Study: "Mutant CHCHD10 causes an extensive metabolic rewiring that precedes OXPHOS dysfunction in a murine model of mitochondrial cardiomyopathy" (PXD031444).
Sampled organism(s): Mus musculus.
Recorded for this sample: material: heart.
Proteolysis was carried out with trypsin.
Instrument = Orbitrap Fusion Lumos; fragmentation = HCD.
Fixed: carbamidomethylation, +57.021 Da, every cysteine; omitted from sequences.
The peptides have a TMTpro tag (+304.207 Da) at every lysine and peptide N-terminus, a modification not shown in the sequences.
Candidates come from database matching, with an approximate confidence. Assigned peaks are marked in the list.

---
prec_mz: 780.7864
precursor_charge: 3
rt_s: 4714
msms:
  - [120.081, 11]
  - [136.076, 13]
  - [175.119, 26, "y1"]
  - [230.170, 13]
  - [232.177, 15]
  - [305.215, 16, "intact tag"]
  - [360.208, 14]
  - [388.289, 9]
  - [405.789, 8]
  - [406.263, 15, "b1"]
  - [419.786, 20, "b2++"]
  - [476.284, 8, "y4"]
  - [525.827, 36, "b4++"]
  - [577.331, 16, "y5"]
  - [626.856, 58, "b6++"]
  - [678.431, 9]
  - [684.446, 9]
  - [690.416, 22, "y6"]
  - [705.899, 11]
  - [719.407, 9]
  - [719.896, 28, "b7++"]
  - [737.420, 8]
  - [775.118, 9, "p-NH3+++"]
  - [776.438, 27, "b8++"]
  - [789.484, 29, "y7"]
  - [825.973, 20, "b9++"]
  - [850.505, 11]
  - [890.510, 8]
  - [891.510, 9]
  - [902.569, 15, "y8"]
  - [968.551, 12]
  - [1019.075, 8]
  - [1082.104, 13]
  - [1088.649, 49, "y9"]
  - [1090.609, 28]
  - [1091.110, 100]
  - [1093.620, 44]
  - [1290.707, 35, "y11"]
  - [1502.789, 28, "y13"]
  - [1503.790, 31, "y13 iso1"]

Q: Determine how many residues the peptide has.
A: Number of residues: 15.

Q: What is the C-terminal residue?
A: R = arginine.

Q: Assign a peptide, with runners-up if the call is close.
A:
  TKPDSDWIVITSTLR 99%

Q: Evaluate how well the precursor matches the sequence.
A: The computed m/z is 780.7855; the error is therefore +1.2 ppm.

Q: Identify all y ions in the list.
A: y1, y4, y5, y6, y7, y8, y9, y11 and y13.

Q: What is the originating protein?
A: Titin (Ttn, A2ASS6), residues 16633 to 16647.